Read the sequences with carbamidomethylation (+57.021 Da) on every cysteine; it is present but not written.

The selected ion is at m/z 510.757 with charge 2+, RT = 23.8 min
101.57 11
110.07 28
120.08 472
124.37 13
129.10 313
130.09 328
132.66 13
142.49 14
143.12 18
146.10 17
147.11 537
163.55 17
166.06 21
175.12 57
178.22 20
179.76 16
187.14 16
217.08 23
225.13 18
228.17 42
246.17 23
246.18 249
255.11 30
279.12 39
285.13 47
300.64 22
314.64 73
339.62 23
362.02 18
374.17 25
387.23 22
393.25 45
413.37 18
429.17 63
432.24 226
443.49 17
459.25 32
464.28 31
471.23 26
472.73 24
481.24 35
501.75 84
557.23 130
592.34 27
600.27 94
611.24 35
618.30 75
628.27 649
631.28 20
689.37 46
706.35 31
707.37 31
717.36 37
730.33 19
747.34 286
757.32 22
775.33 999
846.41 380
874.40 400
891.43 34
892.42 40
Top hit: [Acetyl]-DRDQAFVK (0.80) or another sequence or form (0.20)
Precursor neutral mass: 1019.499 Da
Fragment ions: 120.08 (imm. F), 129.10 (y1-H2O), 130.09 (y1-NH3), 147.11 (y1), 228.17 (y2-H2O), 246.18 (y2), 279.12 (b4++), 314.64 (b5++), 393.25 (y3), 429.17 (b3), 432.24 (y7++), 464.28 (y4), 471.23 (internal-RDQA), 501.75 (p-H2O++), 557.23 (b4), 592.34 (y5), 600.27 (a5), 611.24 (b5-NH3), 628.27 (b5), 707.37 (y6), 747.34 (a6), 757.32 (b6-H2O), 775.33 (b6), 846.41 (a7), 874.40 (b7)

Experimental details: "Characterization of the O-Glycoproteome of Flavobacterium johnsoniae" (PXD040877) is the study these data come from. Material from Flavobacterium johnsoniae UW101 was analysed. Digestion was done with trypsin. Instrument of acquisition: Orbitrap Fusion Lumos.